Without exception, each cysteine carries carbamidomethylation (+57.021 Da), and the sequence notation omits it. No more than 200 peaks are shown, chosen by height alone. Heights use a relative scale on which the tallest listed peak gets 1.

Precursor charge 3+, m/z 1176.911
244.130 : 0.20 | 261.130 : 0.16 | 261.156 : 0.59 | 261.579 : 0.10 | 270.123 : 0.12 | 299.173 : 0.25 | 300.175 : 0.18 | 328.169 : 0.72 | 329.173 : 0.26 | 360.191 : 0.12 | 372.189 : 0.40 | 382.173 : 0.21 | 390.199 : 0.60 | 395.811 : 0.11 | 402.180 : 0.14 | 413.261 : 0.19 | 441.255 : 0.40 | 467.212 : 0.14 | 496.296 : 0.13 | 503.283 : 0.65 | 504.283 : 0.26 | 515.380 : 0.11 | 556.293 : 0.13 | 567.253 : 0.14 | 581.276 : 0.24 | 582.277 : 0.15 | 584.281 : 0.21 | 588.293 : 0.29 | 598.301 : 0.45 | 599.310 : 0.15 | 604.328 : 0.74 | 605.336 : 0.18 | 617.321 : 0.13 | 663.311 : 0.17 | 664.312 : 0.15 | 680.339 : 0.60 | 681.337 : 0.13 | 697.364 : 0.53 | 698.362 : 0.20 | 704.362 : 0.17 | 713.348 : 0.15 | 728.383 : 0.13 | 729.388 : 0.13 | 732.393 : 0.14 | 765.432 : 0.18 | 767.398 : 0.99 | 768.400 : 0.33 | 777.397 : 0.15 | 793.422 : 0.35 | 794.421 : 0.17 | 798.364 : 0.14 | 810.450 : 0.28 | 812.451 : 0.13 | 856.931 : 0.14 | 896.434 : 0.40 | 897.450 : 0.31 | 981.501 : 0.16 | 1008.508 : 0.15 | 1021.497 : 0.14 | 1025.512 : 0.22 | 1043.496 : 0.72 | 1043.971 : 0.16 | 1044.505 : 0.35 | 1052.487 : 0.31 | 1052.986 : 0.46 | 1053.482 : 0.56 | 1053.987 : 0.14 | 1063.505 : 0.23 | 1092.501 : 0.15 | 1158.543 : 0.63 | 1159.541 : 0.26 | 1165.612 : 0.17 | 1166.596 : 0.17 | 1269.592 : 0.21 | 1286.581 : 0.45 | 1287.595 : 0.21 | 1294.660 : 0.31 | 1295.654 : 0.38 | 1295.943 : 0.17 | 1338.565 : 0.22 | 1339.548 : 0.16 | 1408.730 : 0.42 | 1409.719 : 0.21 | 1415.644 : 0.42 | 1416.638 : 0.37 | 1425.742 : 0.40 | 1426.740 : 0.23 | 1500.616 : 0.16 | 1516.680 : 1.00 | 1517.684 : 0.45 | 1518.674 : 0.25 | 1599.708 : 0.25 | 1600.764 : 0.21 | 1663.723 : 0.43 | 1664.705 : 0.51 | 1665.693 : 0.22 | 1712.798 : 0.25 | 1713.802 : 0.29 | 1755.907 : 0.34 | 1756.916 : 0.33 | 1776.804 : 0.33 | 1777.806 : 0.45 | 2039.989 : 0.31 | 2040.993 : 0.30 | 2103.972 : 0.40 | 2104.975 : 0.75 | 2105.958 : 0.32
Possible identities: {"INAQGNVLSQWTLPMVLM[Oxidation]TEQDFEYTLENK": "secure, 99%"}
Modifications: oxidation on M18; Cleavages seen: 18 of 29; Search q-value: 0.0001; Neutral mass: 3527.711 Da; Order not shown by the fragments: I1-A3, Q4-N6, S9-L13, P14-V16, N29-K30
Matched peaks: y12 = 1516.680 | y6 = 767.398 | y17 isotope = 2104.975 | y5 = 604.328 | int PMV = 328.169 | y8 = 1043.496 | y4 = 503.283 | y9 = 1158.543 | b7-NH3 = 680.339 | y3 = 390.199 | y2 = 261.156 | y17++ 2nd isotope = 1053.482 | b7 = 697.364 | y17++ isotope = 1052.986 | y12 isotope = 1517.684 | y14 isotope = 1777.806 | b6 = 598.301 | y10 = 1286.581 | y13 = 1663.723 | y11 = 1415.644 | b13-NH3 = 1408.730 | y7 = 896.434 | y17 = 2103.972 | b13 = 1425.742 | y3-H2O = 372.189 | int LPMV = 441.255 | b12-NH3 = 1295.654 | y11 isotope = 1416.638 | y8 isotope = 1044.505 | b8-NH3 = 793.422 | y14 = 1776.804 | y6 isotope = 768.400 | y17++ = 1052.487 | b12-H2O = 1294.660 | int PMVLM[Oxidation] = 588.293 | y14-CH4SO isotope = 1713.802 | b8 = 810.450 | y9 isotope = 1159.541 | int PMV isotope = 329.173 | y4 isotope = 504.283 | y12 2nd isotope = 1518.674 | b3 = 299.173 | y14-CH4SO = 1712.798 | b6-NH3 = 581.276 | b13 isotope = 1426.740 | y8-H2O = 1025.512 | y10 isotope = 1287.595 | b7 isotope = 698.362 | y2-NH3 = 244.130 | y5 isotope = 605.336 | b8-NH3 isotope = 794.421 | y17-NH3++ = 1043.971 | b6-NH3 isotope = 582.277 | b10-NH3 = 1008.508 | y17++ 3rd isotope = 1053.987 | int SQW = 402.180 | b7-NH3 isotope = 681.337

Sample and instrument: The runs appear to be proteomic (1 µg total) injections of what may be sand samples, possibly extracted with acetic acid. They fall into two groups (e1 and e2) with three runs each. Digestion of the proteins employed trypsin. MS2 fragmentation method: HCD.